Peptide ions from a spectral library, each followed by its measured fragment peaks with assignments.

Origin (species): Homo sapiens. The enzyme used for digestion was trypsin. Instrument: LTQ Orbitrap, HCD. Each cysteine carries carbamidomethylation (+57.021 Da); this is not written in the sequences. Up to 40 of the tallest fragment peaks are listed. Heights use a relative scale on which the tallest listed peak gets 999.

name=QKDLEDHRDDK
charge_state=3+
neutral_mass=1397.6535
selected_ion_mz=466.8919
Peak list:
	129.103 [689] "y1-H2O"
	130.087 [147] "y1-NH3"
	147.113 [220] "y1"
	178.292 [157]
	201.124 [182]
	222.124 [92]
	239.151 [203] "b2-H2O"
	240.134 [200] "b2-NH3"
	262.141 [408] "y2"
	271.621 [118]
	326.663 [171] "y5-H2O++"
	335.668 [999] "y5++"
	355.162 [230] "b3-NH3"
	409.195 [149] "int. DHR"
	412.187 [110]
	418.523 [109]
	448.699 [107] "y7-H2O++"
	454.888 [130]
	455.216 [445]
	460.890 [433] "precursor-H2O+++"
	461.220 [874] "precursor-NH3+++"
	505.241 [122] "y8-H2O++"
	514.247 [140] "y8++"
	524.223 [179] "int. DHRD"
	542.234 [187]
	560.265 [164] "b9-H2O++"
	560.760 [302] "b9-NH3++"
	562.753 [180] "y9-H2O++"
	571.759 [340] "y9++"
	617.777 [121] "b10-H2O++"
	618.273 [229] "b10-NH3++"
	627.283 [158]
	627.778 [159]
	670.327 [140] "y5"
	711.335 [249] "b6-H2O"
	712.324 [171] "b6-NH3"
	857.621 [107]
	881.381 [98]
	907.654 [98]
	982.234 [104]
//
P(correct): 99%

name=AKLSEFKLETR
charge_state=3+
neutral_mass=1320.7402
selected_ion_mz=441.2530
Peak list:
	110.072 [258]
	120.081 [367] "imm. F"
	129.103 [999]
	130.087 [169]
	136.076 [431]
	147.114 [210]
	157.134 [124]
	159.093 [96]
	175.120 [134] "y1"
	203.104 [122]
	223.109 [301]
	227.104 [88]
	257.163 [128]
	258.146 [194]
	275.173 [99]
	276.170 [199] "y2"
	304.647 [210]
	322.189 [210]
	343.201 [135]
	377.160 [99]
	393.226 [138]
	397.235 [90] "y6++"
	402.179 [98]
	405.211 [117] "y3"
	459.297 [232]
	471.203 [135]
	489.214 [101]
	505.275 [248] "y8++"
	506.310 [107]
	518.297 [275] "y4"
	561.815 [232] "y9++"
	570.328 [109]
	588.338 [120]
	604.306 [109]
	618.273 [150]
	630.400 [128]
	636.279 [115]
	646.393 [99] "y5"
	685.394 [160]
	793.464 [119] "y6"
//
P(correct): 99%

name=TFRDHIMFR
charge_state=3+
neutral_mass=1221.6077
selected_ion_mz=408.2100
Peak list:
	120.081 [25] "imm. F"
	136.076 [38]
	143.118 [145]
	149.024 [19]
	165.055 [25]
	171.113 [26]
	175.119 [74] "y1"
	182.081 [82]
	199.181 [999]
	221.129 [17] "a2"
	227.176 [292]
	251.123 [17]
	271.028 [14]
	293.150 [44]
	295.167 [239]
	306.156 [15]
	315.164 [71]
	315.661 [16]
	322.189 [41] "y2"
	329.161 [26] "b5++"
	356.055 [14]
	361.704 [34]
	399.130 [17]
	451.268 [25]
	453.230 [114] "y3"
	469.741 [42]
	517.284 [31]
	520.255 [34] "b4"
	526.284 [252]
	561.296 [27] "y8++"
	566.316 [37] "y4"
	575.822 [20]
	576.316 [21]
	601.295 [30]
	629.313 [17]
	632.047 [17]
	657.314 [75] "b5"
	921.455 [45]
	1121.275 [16]
	1227.717 [17]
//
P(correct): 99%